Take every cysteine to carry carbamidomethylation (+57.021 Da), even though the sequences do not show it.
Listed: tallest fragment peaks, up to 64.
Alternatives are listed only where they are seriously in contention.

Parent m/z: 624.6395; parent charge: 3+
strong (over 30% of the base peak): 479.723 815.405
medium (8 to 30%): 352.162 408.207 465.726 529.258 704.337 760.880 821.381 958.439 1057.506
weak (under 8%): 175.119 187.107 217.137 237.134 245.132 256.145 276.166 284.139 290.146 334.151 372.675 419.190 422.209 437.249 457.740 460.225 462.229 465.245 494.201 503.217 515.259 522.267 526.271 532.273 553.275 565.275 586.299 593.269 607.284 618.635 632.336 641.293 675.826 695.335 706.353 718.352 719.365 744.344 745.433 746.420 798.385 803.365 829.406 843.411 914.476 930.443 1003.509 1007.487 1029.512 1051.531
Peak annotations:
175.119: y1
290.146: y2
419.190: y3
532.273: y4
718.352: y5
815.405: y6
408.207: y6^2
914.476: y7
457.740: y7^2
1051.531: y8
526.271: y8^2
675.826: y11^2
704.337: y12^2
760.880: y13^2
829.406: y14^2
553.275: y14^3
586.299: y15^3
352.162: b3
465.245: b4
522.267: b5
706.353: b7
821.381: b8
958.439: b9
479.723: b9^2
1057.506: b10
529.258: b10^2
798.385: y6-17
695.335: y12-18^2
334.151: b3-18
803.365: b8-18
187.107: a2
437.249: a4
930.443: a9
1029.512: a10
618.635: precursor-18^3
237.134: int. VH
256.145: int. PW-28
284.139: int. PW
641.293: int. PWLED
Best hit: DVHIGPSDHVPWLEDR
Match probability: 99%
Other candidates: none in contention
PTMs: none
Calculated monoisotopic mass: 1870.8962 Da
Error: +0.2 ppm
Bond coverage: 14 of 15
Species: Ferrimicrobium acidiphilum
Measured neutral mass: 1870.897 Da
Termini: one end was not made by the enzyme
Stretches of unproven order: P6-S7

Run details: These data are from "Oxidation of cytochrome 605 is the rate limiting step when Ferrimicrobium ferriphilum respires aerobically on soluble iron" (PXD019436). Sample species: Ferrimicrobium acidiphilum DSM 19497. Sample details: strain: DSM 19497; material: cells. The protease here was trypsin. MS2 spectra: HCD, acquired on Orbitrap Fusion.